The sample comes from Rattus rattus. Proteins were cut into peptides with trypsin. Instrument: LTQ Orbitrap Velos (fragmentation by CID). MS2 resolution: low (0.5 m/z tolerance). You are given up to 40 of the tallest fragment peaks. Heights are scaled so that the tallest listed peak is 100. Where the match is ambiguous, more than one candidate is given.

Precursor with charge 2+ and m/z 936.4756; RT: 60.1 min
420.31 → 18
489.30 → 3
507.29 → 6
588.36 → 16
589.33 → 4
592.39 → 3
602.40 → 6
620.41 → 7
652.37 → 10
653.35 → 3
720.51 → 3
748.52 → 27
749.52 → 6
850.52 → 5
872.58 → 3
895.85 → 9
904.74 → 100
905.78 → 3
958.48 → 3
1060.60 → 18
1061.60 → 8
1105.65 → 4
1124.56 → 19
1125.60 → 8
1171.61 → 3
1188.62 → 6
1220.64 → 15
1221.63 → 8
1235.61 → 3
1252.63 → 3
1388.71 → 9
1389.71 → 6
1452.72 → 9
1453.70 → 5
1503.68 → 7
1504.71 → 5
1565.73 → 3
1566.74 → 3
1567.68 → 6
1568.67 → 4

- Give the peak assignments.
  420.31 b1, 489.30 b2-H2O, 507.29 b2, 592.39 a3, 602.40 b3-H2O, 620.41 b3, 652.37 y5, 653.35 y5 M+1, 720.51 a4, 748.52 b4, 749.52 b4 M+1, 958.48 b6, 1105.65 b7, 1124.56 y9, 1125.60 y9 M+1, 1220.64 b8, 1221.63 b8 M+1, 1235.61 y10-NH3, 1252.63 y10, 1452.72 y12, 1453.70 y12 M+1

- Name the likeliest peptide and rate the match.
  (+304.21)-DSIQPLFDTQM(+15.99)TR [99%]

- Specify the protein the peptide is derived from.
  Cullin-9 (Cul9, A0A0G2K652, Rattus norvegicus), residues 809 to 821; the same sequence is also encoded elsewhere (other genes: 1).

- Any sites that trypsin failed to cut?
  Zero missed sites.